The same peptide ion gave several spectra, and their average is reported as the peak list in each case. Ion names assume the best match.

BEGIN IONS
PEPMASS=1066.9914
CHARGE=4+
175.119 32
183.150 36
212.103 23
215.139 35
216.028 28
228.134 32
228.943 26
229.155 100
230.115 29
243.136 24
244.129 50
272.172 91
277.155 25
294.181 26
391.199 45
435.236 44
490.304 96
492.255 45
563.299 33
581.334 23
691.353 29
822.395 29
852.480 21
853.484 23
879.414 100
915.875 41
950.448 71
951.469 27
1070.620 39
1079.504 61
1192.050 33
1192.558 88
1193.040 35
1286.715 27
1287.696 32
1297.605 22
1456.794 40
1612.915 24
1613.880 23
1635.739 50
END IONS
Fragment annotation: y1 at 175.119, y2 at 272.172, y3 at 435.236, y4 at 492.255, y5 at 563.299, y6 at 691.353, y7 at 822.395, y8 at 879.414, y9 at 950.448, y10 at 1079.504, y27+++ at 951.469, b24++ at 1193.040, a3 at 244.129, IE-CO internal at 215.139, IE internal at 243.136
Candidate: DVGEN[Deamidated]DYHGGDGPVSVTTSKPGVN[Deamidated]PLFEAMIEAGMQAGYPR
Est. probability: 90%
Formula: C184H278N48O65S2; Calculated mass: 4263.9365 Da; Share of listed intensity explained: 43%; Order not shown by the fragments: D1-V14, S15-N24, P25-I31

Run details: Species of origin: Escherichia coli. The spectra were recorded with HCD fragmentation.